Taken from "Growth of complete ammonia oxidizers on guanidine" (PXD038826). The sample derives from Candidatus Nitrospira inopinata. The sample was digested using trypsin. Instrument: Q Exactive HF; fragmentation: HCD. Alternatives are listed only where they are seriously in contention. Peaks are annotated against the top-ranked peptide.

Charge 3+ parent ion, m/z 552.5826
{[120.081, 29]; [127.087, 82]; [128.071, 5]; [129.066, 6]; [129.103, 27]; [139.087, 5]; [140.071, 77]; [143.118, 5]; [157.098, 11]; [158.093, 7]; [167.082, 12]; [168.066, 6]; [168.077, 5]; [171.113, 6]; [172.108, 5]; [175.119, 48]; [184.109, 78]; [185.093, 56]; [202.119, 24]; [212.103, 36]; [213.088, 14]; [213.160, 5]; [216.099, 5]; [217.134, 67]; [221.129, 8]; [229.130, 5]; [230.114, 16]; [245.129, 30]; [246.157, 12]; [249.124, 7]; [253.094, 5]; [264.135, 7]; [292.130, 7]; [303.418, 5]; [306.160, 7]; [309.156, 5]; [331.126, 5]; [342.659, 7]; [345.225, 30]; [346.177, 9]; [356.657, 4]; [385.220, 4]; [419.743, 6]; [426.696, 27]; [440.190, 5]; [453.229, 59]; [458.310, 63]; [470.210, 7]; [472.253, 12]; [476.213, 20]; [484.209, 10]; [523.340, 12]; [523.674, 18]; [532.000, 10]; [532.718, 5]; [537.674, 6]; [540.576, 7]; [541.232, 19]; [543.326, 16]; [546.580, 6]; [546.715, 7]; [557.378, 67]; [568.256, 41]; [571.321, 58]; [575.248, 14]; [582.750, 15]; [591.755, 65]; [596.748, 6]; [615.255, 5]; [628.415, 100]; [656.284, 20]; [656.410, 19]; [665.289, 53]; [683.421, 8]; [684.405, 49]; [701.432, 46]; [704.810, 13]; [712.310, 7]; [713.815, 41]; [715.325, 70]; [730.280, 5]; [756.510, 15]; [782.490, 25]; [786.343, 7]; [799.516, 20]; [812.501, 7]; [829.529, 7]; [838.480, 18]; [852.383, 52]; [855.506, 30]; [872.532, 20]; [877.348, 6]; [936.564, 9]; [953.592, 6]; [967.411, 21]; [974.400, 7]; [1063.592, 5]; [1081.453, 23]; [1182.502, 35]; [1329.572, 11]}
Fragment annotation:
y1 +R 175.12
y2 +M 306.16
y3 +F 453.23
y4 +D 568.26
y5 +F 715.33
y6 +H 852.38
y6++ 426.70
y7 +D 967.41
y7++ 484.21
y8 +N 1081.45
y8++ 541.23
y9 +T 1182.50
y9++ 591.76
y10 +F 1329.57
y10++ 665.29
y11++ +P 713.82
y11+++ 476.21
b2 +QT 230.11
y1-NH3 158.09
y8-NH3++ 532.72
y9-H2O++ 582.75
y10-H2O++ 656.28
y11-H2O++ 704.81
b2-H2O 212.10
b2-NH3 213.09
b3-H2O 309.16
b7-H2O 786.34
a2 202.12
precursor-H2O+++ 546.58
int TND 331.13
int TPF 346.18
int PFTND 575.25
int PFTNDH 712.31
imm(F) 120.08
Peptide call: QTPFTNDHFDFMR, very strong
Chemical formula: C74H102N20O22S
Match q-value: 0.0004
Protein: Putative Iron(III) dicitrate transport protein FecA (NITINOP_1884, A0A0S4KUJ1)
Residues: 306-318
Protein's organism: Candidatus Nitrospira
Observed mass: 1654.726 Da
Order not shown by the fragments: Q1-T2